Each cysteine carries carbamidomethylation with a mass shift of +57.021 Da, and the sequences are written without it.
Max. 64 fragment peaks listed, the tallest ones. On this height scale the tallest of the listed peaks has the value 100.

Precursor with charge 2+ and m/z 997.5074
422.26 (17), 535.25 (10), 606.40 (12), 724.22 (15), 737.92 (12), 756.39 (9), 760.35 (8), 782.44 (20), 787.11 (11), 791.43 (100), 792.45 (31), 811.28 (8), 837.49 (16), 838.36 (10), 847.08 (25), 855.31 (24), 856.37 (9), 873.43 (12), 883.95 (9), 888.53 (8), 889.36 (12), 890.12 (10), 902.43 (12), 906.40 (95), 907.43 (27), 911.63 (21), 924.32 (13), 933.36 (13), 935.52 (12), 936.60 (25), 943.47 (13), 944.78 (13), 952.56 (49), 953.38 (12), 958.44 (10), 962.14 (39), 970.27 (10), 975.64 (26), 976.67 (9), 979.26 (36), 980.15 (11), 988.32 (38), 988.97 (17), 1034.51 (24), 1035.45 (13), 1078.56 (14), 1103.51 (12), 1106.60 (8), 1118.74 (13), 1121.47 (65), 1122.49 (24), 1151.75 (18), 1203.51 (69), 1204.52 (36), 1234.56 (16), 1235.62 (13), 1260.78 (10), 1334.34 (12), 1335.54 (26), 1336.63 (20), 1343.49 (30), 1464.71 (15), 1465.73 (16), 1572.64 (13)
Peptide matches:
- TAEEVETLSKN(+0.98)GQALFQK | 98%
PTMs: deamidation on N11
Elemental formula: C86H140N22O32
Matched intensity: 61%
Stretches of unproven order: T1-A2, G12-Q13, F16-K18
Peak identities: 422.26 y3, 535.25 y4, 606.40 y5, 760.35 b7, 782.44 y14++, 791.43 y7, 792.45 y7 iso1, 847.08 y15++, 855.31 b8-H2O, 856.37 b8-H2O iso1, 873.43 b8, 889.36 y8-NH3, 906.40 y8, 907.43 y8 iso1, 911.63 y16++, 988.32 precursor-H2O++, 1034.51 y9, 1035.45 y9 iso1, 1103.51 y10-H2O, 1121.47 y10, 1122.49 y10 iso1, 1203.51 b11, 1204.52 b11 iso1, 1234.56 y11, 1235.62 y11 iso1, 1335.54 y12, 1336.63 y12 iso1, 1464.71 y13, 1465.73 y13 iso1, 1572.64 b15

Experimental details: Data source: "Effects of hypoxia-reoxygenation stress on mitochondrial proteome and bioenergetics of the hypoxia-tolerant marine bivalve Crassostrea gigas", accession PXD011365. Sample species: Magallana gigas. Experimental condition: material: gill mitochondria; extract: phosphoprotein-enriched mitochondrial proteins. Peptides were generated by digestion with trypsin. Fragment masses are of low resolution, good to about 0.5 m/z.